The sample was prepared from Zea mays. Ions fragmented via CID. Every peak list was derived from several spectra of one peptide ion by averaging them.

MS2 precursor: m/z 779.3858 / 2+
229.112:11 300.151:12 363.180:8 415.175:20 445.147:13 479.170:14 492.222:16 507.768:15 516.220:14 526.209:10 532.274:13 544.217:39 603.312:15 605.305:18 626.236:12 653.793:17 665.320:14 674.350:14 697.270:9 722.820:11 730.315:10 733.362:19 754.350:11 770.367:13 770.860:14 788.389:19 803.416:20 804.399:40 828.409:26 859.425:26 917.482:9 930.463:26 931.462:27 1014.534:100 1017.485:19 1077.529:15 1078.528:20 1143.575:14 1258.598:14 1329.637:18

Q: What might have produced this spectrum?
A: VEADEPIAQIETDK
Reliability: 99%

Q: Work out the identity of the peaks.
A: b2 229.112, b3 300.151, y3 363.180, b4 415.175, int(EADE) 445.147, y4 492.222, y9^2 507.768, a5 516.220, b5-H2O 526.209, b5 544.217, y5 605.305, y12^2 665.320, y6 733.362, b7 754.350, prec-H2O^2 770.367, prec-NH3^2 770.860, y7 804.399, y8 917.482, y9 1014.534, y10 1143.575, y11 1258.598, y12 1329.637